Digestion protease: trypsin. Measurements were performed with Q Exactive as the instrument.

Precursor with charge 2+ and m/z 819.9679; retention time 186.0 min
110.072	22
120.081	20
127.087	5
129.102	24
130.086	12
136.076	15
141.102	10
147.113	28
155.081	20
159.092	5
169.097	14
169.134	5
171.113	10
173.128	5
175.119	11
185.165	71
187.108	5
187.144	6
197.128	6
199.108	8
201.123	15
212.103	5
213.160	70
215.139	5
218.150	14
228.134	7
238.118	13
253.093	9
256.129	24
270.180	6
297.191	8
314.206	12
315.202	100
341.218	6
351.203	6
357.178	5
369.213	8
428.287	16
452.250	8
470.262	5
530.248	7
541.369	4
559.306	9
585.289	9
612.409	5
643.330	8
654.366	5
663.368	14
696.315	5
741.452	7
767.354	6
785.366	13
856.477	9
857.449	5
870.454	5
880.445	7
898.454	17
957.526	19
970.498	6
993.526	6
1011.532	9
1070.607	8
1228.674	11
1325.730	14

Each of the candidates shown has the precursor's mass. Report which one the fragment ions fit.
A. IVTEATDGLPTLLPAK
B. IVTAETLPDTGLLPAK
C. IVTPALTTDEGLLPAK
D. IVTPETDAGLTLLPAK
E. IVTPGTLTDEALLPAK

It is E, IVTPGTLTDEALLPAK. How many b and y ions does each candidate match? 9 for A, 9 for B, 10 for C, 10 for D and 15 for E.

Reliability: 99%
Ion assignments: 147.113: y1+ +K, 218.150: y2+ +A, 315.202: y3+ +P, 428.287: y4+ +L, 541.369: y5+ +L, 612.409: y6+ +A, 741.452: y7+ +E, 856.477: y8+ +D, 957.526: y9+ +T, 1070.607: y10+ +L, 1228.674: y12+ +GT, 1325.730: y13+ +P, 663.368: y13++, 213.160: b2+ +IV, 314.206: b3+ +T, 129.102: y1-H2O+, 130.086: y1-NH3+, 201.123: y2-NH3+, 297.191: y3-H2O+, 470.262: y9-H2O++, 654.366: y13-H2O++, 185.165: a2+, 127.087: internal PG-CO, 141.102: internal PA-CO, 155.081: internal PG, 169.097: internal PA, 171.113: internal TP-CO, 187.144: internal TL-CO, 197.128: internal TL-H2O, 199.108: internal TP, 215.139: internal TL, 238.118: internal TPG-H2O, 256.129: internal TPG, 357.178: internal TPGT, 369.213: internal PGTL, 585.289: internal PGTLTD